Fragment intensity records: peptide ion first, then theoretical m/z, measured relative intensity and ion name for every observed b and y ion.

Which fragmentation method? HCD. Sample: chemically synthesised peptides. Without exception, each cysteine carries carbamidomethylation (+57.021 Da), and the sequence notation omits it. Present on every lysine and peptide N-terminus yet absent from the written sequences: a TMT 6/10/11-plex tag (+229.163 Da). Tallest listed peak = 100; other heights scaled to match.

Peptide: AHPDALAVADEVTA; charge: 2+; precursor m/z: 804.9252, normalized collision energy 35
(1319.679 : 2) <b11>
(1190.637 : 3) <b10>
(1075.610 : 2) <b9>
(1004.573 : 5) <b8>
(905.504 : 12) <b7>
(834.467 : 9) <b6>
(721.383 : 7) <b5>
(660.343 : 5) <b11^2>
(650.346 : 7) <b4>
(595.822 : 21) <b10^2>
(538.309 : 5) <b9^2>
(502.790 : 18) <b8^2>
(453.256 : 100) <b7^2>
(438.266 : 22) <b2>
(301.207 : 4) <b1>
(191.103 : 7) <y2>

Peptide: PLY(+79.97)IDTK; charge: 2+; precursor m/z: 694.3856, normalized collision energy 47
(1012.495 : 3) <b6>
(948.464 : 4) <y5>
(911.448 : 15) <b5>
(796.421 : 4) <b4>
(705.434 : 16) <y4>
(683.337 : 34) <b3>
(592.350 : 25) <y3>
(477.323 : 94) <y2>
(440.307 : 74) <b2>
(376.276 : 100) <y1>
(327.223 : 9) <b1>

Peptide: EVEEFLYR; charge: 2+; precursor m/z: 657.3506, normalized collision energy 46
(976.519 : 1) <b6>
(955.488 : 8) <y7>
(863.435 : 19) <b5>
(856.420 : 4) <y6>
(727.377 : 11) <y5>
(716.366 : 100) <b4>
(598.335 : 18) <y4>
(587.324 : 76) <b3>
(458.281 : 35) <b2>
(451.266 : 6) <y3>
(359.213 : 61) <b1>
(338.182 : 14) <y2>
(175.119 : 75) <y1>

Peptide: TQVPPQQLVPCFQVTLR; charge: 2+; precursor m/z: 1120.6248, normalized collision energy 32
(1682.905 : 15) <y14>
(1585.852 : 2) <y13>
(1360.741 : 2) <y11>
(1232.682 : 3) <y10>
(1220.720 : 9) <b9>
(1119.598 : 6) <y9>
(1020.530 : 27) <y8>
(1008.568 : 2) <b7>
(923.477 : 1) <y7>
(880.509 : 2) <b6>
(841.956 : 37) <y14^2>
(763.446 : 2) <y6>
(655.398 : 4) <b4>
(616.378 : 1) <y5>
(558.345 : 100) <b3>
(488.319 : 1) <y4>
(459.276 : 62) <b2>
(389.251 : 2) <y3>
(331.218 : 11) <b1>
(288.203 : 1) <y2>
(175.119 : 5) <y1>

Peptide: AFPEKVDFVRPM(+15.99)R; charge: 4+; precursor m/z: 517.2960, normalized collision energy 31
(746.434 : 4) <b9^2>
(696.900 : 15) <b8^2>
(674.377 : 4) <y5>
(631.355 : 8) <b12^3>
(623.366 : 100) <b7^2>
(589.326 : 4) <y12^3>
(565.852 : 5) <b6^2>
(549.992 : 7) <b10^3>
(540.303 : 2) <y11^3>
(516.318 : 18) <b5^2>
(448.276 : 10) <b2>
(419.207 : 5) <y3>
(411.226 : 55) <y6^2>
(301.207 : 5) <b1>
(175.119 : 18) <y1>

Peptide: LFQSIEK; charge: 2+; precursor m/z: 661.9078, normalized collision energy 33
(980.561 : 35) <y6>
(947.540 : 13) <b6>
(833.493 : 20) <y5>
(818.497 : 11) <b5>
(705.434 : 54) <y4>
(618.381 : 46) <b3>
(505.318 : 33) <y2>
(490.323 : 39) <b2>
(376.276 : 52) <y1>
(343.254 : 100) <b1>

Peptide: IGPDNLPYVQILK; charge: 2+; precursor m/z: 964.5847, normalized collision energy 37
(1585.915 : 13) <y12>
(1552.894 : 6) <b12>
(1528.894 : 4) <y11>
(1439.810 : 7) <b11>
(1431.841 : 2) <y10>
(1326.725 : 16) <b10>
(1316.814 : 14) <y9>
(1202.771 : 8) <y8>
(1198.667 : 17) <b9>
(1099.599 : 19) <b8>
(1089.687 : 87) <y7>
(992.634 : 7) <y6>
(936.535 : 5) <b7>
(839.482 : 78) <b6>
(829.571 : 20) <y5>
(793.461 : 2) <y12^2>
(730.502 : 41) <y4>
(726.398 : 82) <b5>
(612.355 : 100) <b4>
(602.444 : 36) <y3>
(545.347 : 2) <y7^2>
(497.328 : 2) <b3>
(489.360 : 62) <y2>
(400.276 : 36) <b2>
(376.276 : 86) <y1>
(343.254 : 69) <b1>

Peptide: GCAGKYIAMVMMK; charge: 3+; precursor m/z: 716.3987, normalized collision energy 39
(1279.723 : 14) <b8>
(1215.650 : 8) <y8>
(1208.686 : 7) <b7>
(1095.602 : 8) <b6>
(1052.587 : 14) <y7>
(939.503 : 33) <y6>
(932.539 : 9) <b5>
(868.466 : 20) <y5>
(820.940 : 13) <b11^2>
(755.420 : 27) <b10^2>
(737.425 : 22) <y4>
(705.886 : 41) <b9^2>
(640.365 : 81) <b8^2>
(638.357 : 37) <y3>
(604.847 : 56) <b7^2>
(575.281 : 8) <b4>
(548.305 : 55) <b6^2>
(518.259 : 5) <b3>
(507.316 : 30) <y2>
(466.773 : 24) <b5^2>
(447.222 : 15) <b2>
(376.276 : 100) <y1>
(287.192 : 12) <b1>